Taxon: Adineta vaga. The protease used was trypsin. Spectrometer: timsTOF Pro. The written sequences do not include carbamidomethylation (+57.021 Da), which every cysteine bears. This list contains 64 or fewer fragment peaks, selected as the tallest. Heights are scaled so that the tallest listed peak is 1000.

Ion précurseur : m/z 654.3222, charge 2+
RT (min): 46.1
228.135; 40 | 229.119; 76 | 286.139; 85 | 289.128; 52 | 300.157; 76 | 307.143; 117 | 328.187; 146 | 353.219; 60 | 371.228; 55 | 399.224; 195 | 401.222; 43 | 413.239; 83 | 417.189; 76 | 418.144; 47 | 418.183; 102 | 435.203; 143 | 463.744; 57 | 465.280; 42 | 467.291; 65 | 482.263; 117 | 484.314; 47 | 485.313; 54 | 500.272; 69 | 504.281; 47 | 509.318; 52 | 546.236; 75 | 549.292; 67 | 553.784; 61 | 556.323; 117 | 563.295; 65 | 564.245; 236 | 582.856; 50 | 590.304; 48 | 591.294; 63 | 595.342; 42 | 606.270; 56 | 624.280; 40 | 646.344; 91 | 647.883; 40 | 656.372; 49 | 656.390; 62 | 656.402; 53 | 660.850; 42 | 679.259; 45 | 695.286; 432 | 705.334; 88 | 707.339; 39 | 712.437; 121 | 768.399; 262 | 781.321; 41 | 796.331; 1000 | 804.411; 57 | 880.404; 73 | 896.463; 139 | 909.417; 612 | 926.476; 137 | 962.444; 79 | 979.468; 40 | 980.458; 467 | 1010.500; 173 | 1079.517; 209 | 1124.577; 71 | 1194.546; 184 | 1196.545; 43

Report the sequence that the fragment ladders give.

The precursor, m/z 654.3222 with charge state 2+, has neutral mass 1306.630 Da.

From the C-terminus, the y series, with water plus one proton (19.018) as its origin:
y2 307.143: +288.125 = perhaps C(+57.02) + K (order unknown)
y3 435.203: +128.060 = Q
y4 564.245: +129.042 = E
y5 695.286: +131.041 = M
y6 796.331: +101.045 = T
y7 909.417: +113.086 = L/I
y8 980.458: +71.041 = A
y9 1079.517: +99.059 = V
y10 1194.546: +115.029 = D
The last y ion falls 113.09 short of MH+, which corresponds to L/I

We read the b series from the N-terminus, starting from a proton (1.007):
b2 229.119: +228.112 = perhaps D + L/I, or E + V, or M + P (order unknown)
b3 328.187: +99.068 = V
b4 399.224: +71.037 = A

Reading, N- to C-terminus: LDVALTMEQ[gap 288.125] (unresolved stretches are given as masses). Any L could be I.

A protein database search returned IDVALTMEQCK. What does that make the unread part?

- C(+57.02)K: calculated 288.126, observed 288.125
Calculated mass 1306.626 Da; observed 1306.630 Da.

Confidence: near certain, 99%
What each peak is:
mz,ion
307.14,y2
435.20,y3
564.25,y4
695.29,y5
796.33,y6
909.42,y7
980.46,y8
1079.52,y9
1194.55,y10
229.12,b2
328.19,b3
399.22,b4
417.19,y3-H2O
546.24,y4-H2O
962.44,y8-H2O
595.34,b6-H2O
371.23,a4
286.14,int DVA